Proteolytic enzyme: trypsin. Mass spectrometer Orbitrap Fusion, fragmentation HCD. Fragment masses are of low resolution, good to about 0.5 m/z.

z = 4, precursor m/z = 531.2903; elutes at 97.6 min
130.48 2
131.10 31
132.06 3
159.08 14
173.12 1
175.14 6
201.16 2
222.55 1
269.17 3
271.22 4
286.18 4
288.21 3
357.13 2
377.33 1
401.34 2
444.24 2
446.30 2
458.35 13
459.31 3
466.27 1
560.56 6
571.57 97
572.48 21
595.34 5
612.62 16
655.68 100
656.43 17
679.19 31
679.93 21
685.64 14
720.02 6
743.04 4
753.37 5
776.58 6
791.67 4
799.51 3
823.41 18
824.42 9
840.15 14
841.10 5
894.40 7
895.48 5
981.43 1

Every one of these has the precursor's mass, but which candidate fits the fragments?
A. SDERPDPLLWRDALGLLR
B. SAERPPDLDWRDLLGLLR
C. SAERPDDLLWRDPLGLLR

Candidate B, SAERPPDLDWRDLLGLLR. Matched b and y ions by option: 10 for A, 25 for B and 19 for C.

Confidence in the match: 0.99
Assignments: a2 at 131.10; y1 at 175.14; y5^2+ at 286.18; y3 at 401.34; b4 at 444.24; y4 at 458.35; y4 isotope at 459.31; y9^2+ at 571.57; y15^3+ or b16^3+ at 612.62; y16^3+ at 655.68; y17^3+ at 679.19; y11^2+ at 685.64; b12^2+ at 720.02; y12^2+ at 743.04; b7 at 753.37; b13^2+ at 776.58; y13^2+ at 791.67; y7 at 799.51; y14^2+ at 840.15; b9 at 981.43